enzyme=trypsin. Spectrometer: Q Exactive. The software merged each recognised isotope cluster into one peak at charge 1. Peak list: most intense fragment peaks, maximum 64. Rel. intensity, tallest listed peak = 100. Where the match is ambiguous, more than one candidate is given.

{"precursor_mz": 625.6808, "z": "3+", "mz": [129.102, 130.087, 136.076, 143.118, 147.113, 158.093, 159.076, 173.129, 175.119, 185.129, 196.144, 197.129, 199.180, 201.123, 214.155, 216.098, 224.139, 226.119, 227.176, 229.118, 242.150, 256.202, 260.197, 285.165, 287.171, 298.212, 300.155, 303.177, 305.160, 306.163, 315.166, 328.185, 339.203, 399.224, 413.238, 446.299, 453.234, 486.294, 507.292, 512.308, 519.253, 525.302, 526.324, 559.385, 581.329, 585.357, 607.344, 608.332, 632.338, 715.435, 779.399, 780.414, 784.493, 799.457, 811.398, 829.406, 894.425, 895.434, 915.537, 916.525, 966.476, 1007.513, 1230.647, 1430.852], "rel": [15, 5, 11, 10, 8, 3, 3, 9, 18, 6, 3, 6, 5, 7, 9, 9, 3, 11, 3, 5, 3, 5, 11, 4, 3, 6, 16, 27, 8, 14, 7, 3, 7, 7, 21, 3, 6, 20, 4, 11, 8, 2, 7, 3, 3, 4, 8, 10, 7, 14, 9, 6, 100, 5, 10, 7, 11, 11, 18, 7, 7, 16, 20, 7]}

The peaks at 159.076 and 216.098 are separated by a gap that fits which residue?
The peaks are 57.022 apart, matching glycine (G) with residue mass 57.021.

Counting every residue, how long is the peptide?
Peptide length = 19 residues.

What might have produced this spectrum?
TGGVVTSSTGIMPQLSVIK [near certain, 99%]

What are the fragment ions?
784.493 -> y7, 915.537 -> y8, 129.102 -> y1-H2O, 260.197 -> y2, 216.098 -> b3, 147.113 -> y1, 829.406 -> b10-H2O, 339.203 -> internal PQL, 315.166 -> b4, 130.087 -> y1-NH3, 287.171 -> a4, 159.076 -> b2, 446.299 -> y4, 559.385 -> y5, 525.302 -> internal PQLSV